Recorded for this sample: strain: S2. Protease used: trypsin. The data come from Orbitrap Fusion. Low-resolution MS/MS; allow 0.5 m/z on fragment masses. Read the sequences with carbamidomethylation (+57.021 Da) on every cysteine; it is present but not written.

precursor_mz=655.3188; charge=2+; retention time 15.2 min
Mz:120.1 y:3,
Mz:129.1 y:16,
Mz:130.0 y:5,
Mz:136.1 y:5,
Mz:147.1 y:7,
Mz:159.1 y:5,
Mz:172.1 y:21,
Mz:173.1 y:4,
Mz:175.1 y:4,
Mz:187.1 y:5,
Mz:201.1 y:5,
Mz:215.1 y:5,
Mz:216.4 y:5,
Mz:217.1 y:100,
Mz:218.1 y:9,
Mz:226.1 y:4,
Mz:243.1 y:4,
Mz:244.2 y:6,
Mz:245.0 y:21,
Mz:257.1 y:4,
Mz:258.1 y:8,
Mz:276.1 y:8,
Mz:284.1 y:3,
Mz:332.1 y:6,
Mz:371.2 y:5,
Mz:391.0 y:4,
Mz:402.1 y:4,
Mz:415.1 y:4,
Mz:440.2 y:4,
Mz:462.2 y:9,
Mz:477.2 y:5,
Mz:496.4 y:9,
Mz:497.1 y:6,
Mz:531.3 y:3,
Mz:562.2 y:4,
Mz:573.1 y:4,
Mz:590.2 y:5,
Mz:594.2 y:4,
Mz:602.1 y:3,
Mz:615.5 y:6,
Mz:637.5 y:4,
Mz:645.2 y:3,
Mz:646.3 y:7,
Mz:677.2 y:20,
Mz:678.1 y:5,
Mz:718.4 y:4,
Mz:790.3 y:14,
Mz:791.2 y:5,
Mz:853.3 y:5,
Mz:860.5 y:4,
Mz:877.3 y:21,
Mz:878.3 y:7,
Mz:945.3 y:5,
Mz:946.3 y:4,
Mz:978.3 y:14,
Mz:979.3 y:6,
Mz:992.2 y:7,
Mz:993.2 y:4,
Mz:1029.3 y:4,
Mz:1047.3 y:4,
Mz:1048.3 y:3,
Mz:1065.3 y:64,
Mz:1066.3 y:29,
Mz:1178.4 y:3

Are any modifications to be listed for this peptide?
None.

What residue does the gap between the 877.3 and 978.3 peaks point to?
The gap comes to 101.0. The residue that fits is threonine (T), residue mass 101.0.

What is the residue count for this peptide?
12 amino acid residues.

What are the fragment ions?
y1 +K: 147.1
y2 +E: 276.1
y3 +D: 391.0
y4 +A: 462.2
y5 +Q: 590.2
y6 +S: 677.2
y7 +L: 790.3
y8 +S: 877.3
y9 +T: 978.3
y10 +S: 1065.3
b2 +MI: 245.0
b3 +S: 332.1
y1-H2O: 129.1
y2-H2O: 258.1
y5-NH3: 573.1
b4-H2O: 415.1
a2: 217.1
parent-H2O++: 646.3
y6 13C: 678.1
y7 13C: 791.2
y8 13C: 878.3
y9 13C: 979.3
y10 13C: 1066.3

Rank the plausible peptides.
MISTSLSQADEK
Conf.: 0.99
Next best: none close

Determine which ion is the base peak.
m/z 217.1 is assigned as a2, that is, the first 2 residues (MI), charge 1+, minus CO.